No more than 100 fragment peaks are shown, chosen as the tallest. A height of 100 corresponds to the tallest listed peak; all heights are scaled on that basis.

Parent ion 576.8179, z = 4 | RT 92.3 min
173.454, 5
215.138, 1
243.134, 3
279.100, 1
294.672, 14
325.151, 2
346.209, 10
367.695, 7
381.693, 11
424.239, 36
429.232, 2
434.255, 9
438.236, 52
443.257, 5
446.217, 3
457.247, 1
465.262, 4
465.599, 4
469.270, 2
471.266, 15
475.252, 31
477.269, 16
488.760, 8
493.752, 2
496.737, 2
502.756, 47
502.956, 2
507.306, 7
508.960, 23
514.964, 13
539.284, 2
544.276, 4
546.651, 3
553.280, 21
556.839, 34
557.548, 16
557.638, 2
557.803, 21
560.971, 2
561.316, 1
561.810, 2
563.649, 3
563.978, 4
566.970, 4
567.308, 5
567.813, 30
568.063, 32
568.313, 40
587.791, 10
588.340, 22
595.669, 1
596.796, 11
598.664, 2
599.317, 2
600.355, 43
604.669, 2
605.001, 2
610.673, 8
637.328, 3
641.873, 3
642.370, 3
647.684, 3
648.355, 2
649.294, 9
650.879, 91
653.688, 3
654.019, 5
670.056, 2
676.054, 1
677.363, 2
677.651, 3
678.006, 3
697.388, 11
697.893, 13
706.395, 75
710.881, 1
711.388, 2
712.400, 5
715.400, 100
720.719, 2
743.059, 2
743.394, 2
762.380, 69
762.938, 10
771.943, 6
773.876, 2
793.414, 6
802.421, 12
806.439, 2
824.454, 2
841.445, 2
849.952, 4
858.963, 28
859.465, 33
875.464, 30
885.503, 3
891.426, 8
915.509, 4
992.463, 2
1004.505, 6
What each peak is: y3 +AQK at 346.21, y4 +E at 475.25, y5 +L at 588.34, y5^2+ at 294.67, y8 +PSI at 885.50, y8^2+ at 443.26, y9^2+ +K at 507.31, y10^2+ +V at 556.84, y11^2+ +S at 600.36, y12^2+ +T at 650.88, y12^3+ at 434.26, y13^2+ +E at 715.40, y13^3+ at 477.27, y14^2+ +I at 771.94, y14^3+ at 514.96, y18^3+ at 676.05, b2 +YD at 279.10, b5 +RVD at 649.29, b5^2+ at 325.15, b6 +I at 762.38, b6^2+ at 381.69, b7 +I at 875.46, b7^2+ at 438.24, b8 +E at 1004.51, b8^2+ at 502.76, b9^2+ +T at 553.28, b10^2+ +S at 596.80, b14^2+ at 802.42, b15^2+ +I at 858.96, b16^2+ +L at 915.51, b16^3+ at 610.67, b17^3+ +E at 653.69, b18^3+ +A at 677.36, y12-18^2+ at 641.87, y12-17^2+ at 642.37, y13-18^2+ at 706.40, y14-18^2+ at 762.94, b7-18^2+ at 429.23, b8-18^2+ at 493.75, b9-18^2+ at 544.28, b10-18^2+ at 587.79, b11-18^2+ at 637.33, b14-18^2+ at 793.41, b15-18^2+ at 849.95, internal IE-28 at 215.14, internal IE at 243.13, b17^3+ isotope at 654.02, b15^2+ isotope at 859.47
Shortlist:
* YDRVDIIETSVKPSILEAQK - 99%
Mods: none
Formula: C102H170N26O34
Intensity explained: 71%
Cleavages seen: 14 of 19
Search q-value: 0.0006
Protein's organism: Mus musculus

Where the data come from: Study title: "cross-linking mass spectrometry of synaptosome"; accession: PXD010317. This sample is of Mus musculus origin. The sample: run type: fraction series; strain: C57BL/6; material: cerebellum; extract: synaptosome fraction; treatment: DSSO cross-linking; fraction: SCX fraction 17. The peptides result from digestion with trypsin. The instrument was LTQ Orbitrap Elite, and the fragmentation method was CID.